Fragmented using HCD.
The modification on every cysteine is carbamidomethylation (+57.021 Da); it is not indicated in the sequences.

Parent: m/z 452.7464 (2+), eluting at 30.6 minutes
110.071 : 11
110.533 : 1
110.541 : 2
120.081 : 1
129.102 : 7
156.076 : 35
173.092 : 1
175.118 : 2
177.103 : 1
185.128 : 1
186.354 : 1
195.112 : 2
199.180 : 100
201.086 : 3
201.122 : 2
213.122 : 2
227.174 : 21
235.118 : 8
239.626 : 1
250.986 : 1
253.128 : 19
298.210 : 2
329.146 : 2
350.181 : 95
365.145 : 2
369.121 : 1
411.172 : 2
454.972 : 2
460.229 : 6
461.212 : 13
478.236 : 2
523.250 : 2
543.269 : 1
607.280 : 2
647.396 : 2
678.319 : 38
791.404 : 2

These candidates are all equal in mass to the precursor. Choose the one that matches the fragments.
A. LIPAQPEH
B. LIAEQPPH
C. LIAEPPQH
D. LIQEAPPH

Answer: B
Compare the matched b and y ions: 4 for A, 10 for B, 8 for C and 6 for D.

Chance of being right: 99%
Fragment ions:
ion	m/z
imm. H	110.07
y(1)	156.08
internal AE-CO	173.09
internal IA	185.13
internal PP	195.11
a(2)	199.18
internal AE	201.09
b(2)	227.17
y(2)-H2O	235.12
y(4)^2+	239.63
y(2)	253.13
b(3)	298.21
internal AEQ	329.15
y(3)	350.18
y(4)-H2O	460.23
y(4)-NH3	461.21
y(4)	478.24
y(5)	607.28
y(6)	678.32
y(7)	791.40